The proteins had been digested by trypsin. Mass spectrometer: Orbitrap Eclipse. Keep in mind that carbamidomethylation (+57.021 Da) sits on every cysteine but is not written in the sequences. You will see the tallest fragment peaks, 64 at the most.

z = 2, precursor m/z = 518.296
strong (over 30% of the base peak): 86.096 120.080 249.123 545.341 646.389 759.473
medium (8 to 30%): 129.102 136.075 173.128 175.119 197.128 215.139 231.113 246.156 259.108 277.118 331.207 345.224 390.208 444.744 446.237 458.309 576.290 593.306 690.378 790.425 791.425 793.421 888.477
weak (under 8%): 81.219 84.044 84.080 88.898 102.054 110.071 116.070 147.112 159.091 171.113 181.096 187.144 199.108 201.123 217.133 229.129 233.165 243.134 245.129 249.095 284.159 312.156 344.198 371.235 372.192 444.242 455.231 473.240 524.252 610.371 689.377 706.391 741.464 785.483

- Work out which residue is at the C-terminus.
  It is arginine (R).

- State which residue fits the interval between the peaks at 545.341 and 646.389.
  gap=101.048; residue=threonine (T); residue mass=101.048

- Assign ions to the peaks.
  - y1+ +R, 175.119
- y2+ +A, 246.156
- y3+ +V, 345.224
- y4+ +L, 458.309
- y5+ +S, 545.341
- y6+ +T, 646.389
- y7+ +I, 759.473
- b2+ +EF, 277.118
- b3+ +I, 390.208
- y2-NH3+, 229.129
- y7-H2O+, 741.464
- y7-H2O++, 371.235
- b2-H2O+, 259.108
- b3-H2O+, 372.192
- b4-H2O+, 473.240
- a1+, 102.054
- a2+, 249.123
- VA internal, 171.113
- SL-CO internal, 173.128
- IT-CO internal, 187.144
- IT-H2O internal, 197.128
- SL internal, 201.123
- IT internal, 215.139
- E-H2O immonium, 84.044
- L/I immonium, 86.096
- F immonium, 120.080

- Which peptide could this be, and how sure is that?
    EFITSLVAR 99%

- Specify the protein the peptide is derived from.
  HEAT repeat-containing protein (TGME49_231600, A0A125YHR2), residues 95 to 103.

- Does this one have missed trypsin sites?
  Missed sites: 0.

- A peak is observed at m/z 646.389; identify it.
  The ion at m/z 646.389 is y6+, corresponding to the last 6 residues (TSLVAR), charge 1+.